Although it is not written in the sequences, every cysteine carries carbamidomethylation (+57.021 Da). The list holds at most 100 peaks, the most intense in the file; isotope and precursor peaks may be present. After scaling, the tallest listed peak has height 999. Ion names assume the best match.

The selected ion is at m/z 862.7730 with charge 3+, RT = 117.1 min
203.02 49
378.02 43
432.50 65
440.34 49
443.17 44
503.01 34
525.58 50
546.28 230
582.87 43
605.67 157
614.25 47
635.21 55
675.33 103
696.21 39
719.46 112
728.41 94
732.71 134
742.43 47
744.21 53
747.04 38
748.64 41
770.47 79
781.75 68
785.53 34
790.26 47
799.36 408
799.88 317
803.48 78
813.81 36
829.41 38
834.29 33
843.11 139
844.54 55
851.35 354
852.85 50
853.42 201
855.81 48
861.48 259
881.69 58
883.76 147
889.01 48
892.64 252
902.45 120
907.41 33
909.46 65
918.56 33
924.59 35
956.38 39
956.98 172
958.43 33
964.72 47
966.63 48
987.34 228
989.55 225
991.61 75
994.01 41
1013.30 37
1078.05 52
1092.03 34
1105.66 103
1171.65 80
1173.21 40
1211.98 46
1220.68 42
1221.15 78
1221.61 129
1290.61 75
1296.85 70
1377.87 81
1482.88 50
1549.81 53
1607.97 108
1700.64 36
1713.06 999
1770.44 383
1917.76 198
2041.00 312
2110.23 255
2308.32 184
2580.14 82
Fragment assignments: 432.50 = y3 +WVK, 546.28 = y4 +N, 675.33 = y5 +E, 803.48 = y6 +Q, 902.45 = y7 +V, 989.55 = y8 +S, 1290.61 = y10 +WD, 1377.87 = y11 +S, 851.35 = y14²⁺ +PNI, 987.34 = y16²⁺ +RD, 2110.23 = y17 +H, 2308.32 = y19 +VV, 614.25 = b5, 770.47 = b6 +R, 605.67 = b10²⁺, 1296.85 = b11 +S, 1482.88 = b12 +W, 799.36 = b13²⁺ +D, 843.11 = b14²⁺ +S, 892.64 = b15²⁺ +V, 956.38 = b16²⁺ +Q, 2041.00 = b17 +E, 1078.05 = b18²⁺ +N, 719.46 = b18³⁺, 785.53 = y6-H2O, 732.71 = b12-H2O²⁺, 883.76 = b15-H2O²⁺
Leading candidate: FMVVHRDPNISWDSVQENWVK
Confidence in the match: near certain, 99%
Calculated monoisotopic mass: 2585.2485 Da
Precursor mass error: +18.8 ppm
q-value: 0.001
Organism: Desulfonema magnum
Neutral mass: 2585.297 Da

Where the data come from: Sampled organism(s): Desulfonema magnum str. Montpellier. The digest was prepared with trypsin. The instrument in this experiment was Bruker Daltonics amaZon series. Fragments were measured at unit resolution, so match them within 0.5 m/z.